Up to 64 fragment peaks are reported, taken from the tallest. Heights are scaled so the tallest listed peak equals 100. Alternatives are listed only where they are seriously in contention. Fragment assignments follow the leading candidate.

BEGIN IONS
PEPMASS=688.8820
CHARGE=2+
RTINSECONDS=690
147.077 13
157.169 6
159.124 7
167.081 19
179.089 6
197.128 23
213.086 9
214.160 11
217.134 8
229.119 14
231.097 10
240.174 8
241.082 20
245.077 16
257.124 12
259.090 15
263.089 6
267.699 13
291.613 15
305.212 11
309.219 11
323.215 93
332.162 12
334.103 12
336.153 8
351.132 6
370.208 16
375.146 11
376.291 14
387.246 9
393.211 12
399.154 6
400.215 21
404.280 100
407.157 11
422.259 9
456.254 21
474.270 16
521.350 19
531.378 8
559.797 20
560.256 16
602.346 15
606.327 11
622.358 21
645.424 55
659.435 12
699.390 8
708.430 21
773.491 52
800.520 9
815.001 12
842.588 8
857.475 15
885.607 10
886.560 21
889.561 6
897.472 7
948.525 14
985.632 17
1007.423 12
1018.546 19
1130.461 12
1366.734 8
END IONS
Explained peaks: 404.280 [b1]; 645.424 [b3]; 773.491 [b4]; 886.560 [b5]; 985.632 [b6]; 370.208 [int. LQQ]; 245.077 [y2-H2O]; 376.291 [a1]; 305.212 [intact tag]; 263.089 [y2]
Leading candidate: [TMTpro]-VLQQLVEED
Confidence in the match: very strong, 99%
Not ruled out: none found
Modified residues: a TMTpro tag on the N-terminus; Formula: C54[13C]7H102N12[15N]2O21; Monoisotopic mass: 1375.7520 Da; Precursor mass error: -1.8 ppm; Intensity explained: 29%; Bonds covered: 6 of 8; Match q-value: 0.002; Source protein: Proline-rich transmembrane protein 2 (PRRT2, Q7Z6L0); Residues: 218-226; Species: Homo sapiens; Observed mass: 1375.749 Da

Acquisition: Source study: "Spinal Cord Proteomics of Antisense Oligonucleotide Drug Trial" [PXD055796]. The sample comes from Homo sapiens. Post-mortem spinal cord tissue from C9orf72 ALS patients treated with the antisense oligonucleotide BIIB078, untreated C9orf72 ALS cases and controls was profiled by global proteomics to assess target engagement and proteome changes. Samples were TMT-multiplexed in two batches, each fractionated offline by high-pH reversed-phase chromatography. The proteins had been digested by trypsin. Instrument and fragmentation method: Orbitrap Astral, HCD.